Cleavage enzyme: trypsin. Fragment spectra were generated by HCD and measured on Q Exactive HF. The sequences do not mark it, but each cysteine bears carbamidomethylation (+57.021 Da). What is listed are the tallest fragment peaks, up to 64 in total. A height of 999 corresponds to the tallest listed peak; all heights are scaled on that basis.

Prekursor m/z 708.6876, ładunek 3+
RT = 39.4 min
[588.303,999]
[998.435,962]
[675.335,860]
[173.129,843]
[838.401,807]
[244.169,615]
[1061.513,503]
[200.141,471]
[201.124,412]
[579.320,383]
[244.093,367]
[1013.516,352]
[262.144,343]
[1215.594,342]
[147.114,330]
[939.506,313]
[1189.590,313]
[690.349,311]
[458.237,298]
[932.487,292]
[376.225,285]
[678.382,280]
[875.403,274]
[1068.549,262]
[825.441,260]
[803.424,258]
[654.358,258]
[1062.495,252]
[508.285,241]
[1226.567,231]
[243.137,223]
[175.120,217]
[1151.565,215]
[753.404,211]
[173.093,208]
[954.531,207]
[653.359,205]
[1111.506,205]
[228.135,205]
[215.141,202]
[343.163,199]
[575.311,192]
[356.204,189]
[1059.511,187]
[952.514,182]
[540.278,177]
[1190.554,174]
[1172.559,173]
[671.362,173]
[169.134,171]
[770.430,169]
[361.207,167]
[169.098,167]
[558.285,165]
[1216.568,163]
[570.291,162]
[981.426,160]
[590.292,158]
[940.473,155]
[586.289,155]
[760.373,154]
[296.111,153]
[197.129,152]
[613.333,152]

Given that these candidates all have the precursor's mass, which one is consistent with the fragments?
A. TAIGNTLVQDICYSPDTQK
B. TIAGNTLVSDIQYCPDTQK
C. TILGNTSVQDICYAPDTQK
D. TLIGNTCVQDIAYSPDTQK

Option A, TAIGNTLVQDICYSPDTQK.

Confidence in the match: firm
Peaks accounted for:
ion	m/z
y1	147.114
b2	173.093
VQD internal	343.163
y3	376.225
b6-H2O	540.278
b6	558.285
y5-H2O	570.291
y5	588.303
b7-H2O	653.359
b7-NH3	654.358
b7	671.362
y6	675.335
b8-NH3	753.404
b8	770.430
y7	838.401
y8	998.435
b10	1013.516
y9	1111.506
y10	1226.567
Looks chimeric with: TVM(ox)ENFVAFVDK, charge 2, m/z 708.35; its peaks: b2 201.124, y3 361.207, y5 579.320, y6 678.382, y9 1068.549